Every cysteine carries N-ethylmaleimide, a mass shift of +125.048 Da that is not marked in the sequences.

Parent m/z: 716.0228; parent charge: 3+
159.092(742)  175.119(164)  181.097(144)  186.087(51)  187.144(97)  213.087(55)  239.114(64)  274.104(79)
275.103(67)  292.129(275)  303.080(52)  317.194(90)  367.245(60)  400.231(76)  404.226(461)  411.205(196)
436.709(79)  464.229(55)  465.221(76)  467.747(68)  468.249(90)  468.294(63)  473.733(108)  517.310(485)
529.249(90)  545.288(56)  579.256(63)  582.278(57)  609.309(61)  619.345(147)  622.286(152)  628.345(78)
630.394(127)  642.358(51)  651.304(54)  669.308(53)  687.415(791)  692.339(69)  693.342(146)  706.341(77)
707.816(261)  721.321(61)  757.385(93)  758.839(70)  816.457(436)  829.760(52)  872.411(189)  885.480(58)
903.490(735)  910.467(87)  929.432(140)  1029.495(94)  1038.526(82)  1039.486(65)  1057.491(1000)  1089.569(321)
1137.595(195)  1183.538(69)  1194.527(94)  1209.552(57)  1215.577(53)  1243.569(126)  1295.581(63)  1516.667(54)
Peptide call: RPLTSSDDGQWSEGLISAAR
Reliability: confident
Bond coverage: 15 of 19
From protein: Rhea, isoform B (rhea, Q9VSL8)
Protein positions: 2386-2405
Protein's organism: Drosophila melanogaster
Precursor neutral mass: 2145.047 Da
Order not fixed by the main ion series: R1-L3
Matched peaks:
m/z 1057.491: b10+
m/z 687.415: y7+
m/z 159.092: imm W
m/z 903.490: y9+
m/z 517.310: y5+
m/z 404.226: y4+
m/z 816.457: y8+
m/z 1089.569: y10+
m/z 872.411: b8+
m/z 175.119: y1+
m/z 622.286: b11++
m/z 929.432: b9+
m/z 630.394: y6+
m/z 1243.569: b11+
m/z 1029.495: a10+
m/z 757.385: b7+
m/z 529.249: b10++
m/z 317.194: y3+
m/z 274.104: int SEG
m/z 436.709: b8++
m/z 465.221: b9++
m/z 758.839: b14++
m/z 1039.486: b10-H2O+
m/z 468.294: b4+
m/z 721.321: b13-H2O++
m/z 367.245: b3+
m/z 885.480: y9-H2O+
m/z 545.288: y10++
m/z 1516.667: b14+
m/z 1215.577: a11+
m/z 186.087: int GQ
m/z 642.358: b6+

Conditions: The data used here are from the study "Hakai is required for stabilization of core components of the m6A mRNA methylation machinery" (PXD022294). The sample analysed here came from Drosophila melanogaster. Experimental condition: strain: S2R+; material: cells; genotype: control knockdown (lacZ dsRNA). The digesting enzyme was trypsin. Which instrument and fragmentation? Q Exactive Plus and HCD.